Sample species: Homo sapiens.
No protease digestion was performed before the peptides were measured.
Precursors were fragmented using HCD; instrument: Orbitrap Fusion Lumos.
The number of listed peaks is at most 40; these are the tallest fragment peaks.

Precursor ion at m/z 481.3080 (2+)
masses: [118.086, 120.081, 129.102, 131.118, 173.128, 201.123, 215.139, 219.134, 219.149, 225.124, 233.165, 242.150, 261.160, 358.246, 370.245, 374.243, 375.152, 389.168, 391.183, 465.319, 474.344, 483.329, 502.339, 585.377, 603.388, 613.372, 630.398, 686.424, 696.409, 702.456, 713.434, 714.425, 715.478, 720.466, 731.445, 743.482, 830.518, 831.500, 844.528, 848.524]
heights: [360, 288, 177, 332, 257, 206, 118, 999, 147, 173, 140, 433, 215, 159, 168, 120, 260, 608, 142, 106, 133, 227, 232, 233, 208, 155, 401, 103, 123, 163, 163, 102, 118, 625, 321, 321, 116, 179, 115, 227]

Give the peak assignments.
118.086 y1, 120.081 immonium F, 201.123 y2-H2O, 215.139 int. LT, 219.134 y2, 225.124 b2-NH3, 233.165 b4-H2O²⁺, 242.150 b2, 261.160 int. IF, 370.245 b3, 374.243 int. IFL, 465.319 b4-H2O, 483.329 b4, 502.339 int. KIFL, 613.372 b5-NH3, 630.398 b5, 702.456 y6-H2O, 720.466 y6, 743.482 b6, 830.518 y7-H2O, 831.500 y7-NH3, 844.528 b7, 848.524 y7

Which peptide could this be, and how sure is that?
#1 LQKIFLTV 99%